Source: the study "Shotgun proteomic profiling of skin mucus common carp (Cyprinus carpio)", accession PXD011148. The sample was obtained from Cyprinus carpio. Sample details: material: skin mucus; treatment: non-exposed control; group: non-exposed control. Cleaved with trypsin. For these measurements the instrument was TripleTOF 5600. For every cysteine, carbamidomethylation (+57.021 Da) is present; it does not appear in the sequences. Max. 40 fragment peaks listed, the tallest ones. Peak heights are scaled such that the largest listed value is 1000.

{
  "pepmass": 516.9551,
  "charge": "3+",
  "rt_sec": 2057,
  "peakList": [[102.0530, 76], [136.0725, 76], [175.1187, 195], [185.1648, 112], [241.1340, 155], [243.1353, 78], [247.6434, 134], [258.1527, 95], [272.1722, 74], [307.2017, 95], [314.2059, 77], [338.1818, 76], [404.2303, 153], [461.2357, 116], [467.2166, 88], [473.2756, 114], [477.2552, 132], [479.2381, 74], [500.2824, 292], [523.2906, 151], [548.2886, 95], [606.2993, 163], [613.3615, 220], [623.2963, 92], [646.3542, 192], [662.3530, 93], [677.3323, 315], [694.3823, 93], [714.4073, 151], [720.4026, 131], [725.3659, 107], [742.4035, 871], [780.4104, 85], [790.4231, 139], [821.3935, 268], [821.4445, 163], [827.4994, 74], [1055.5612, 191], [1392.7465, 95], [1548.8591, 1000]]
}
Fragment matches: 175.1187 y1 +R; 247.6434 y3++ +YR; 404.2303 y6++ +IAE; 646.3542 y10++; 258.1527 b2 +TR; 500.2824 b4 +LE; 613.3615 b5 +L; 742.4035 b6 +E; 1055.5612 b9 +IAE; 477.2552 y3-NH3; 606.2993 y4-NH3; 677.3323 y5-NH3; 790.4231 y6-NH3; 241.1340 b2-NH3; 725.3659 b6-NH3; 714.4073 a6; 102.0530 Imm-E; 136.0725 Imm-Y
Peptide: TRLELEIAEYRR
Estimated confidence: low
Close rivals: TRLEIEIAEYRR (low)
The I/L forms fit the peaks equally well.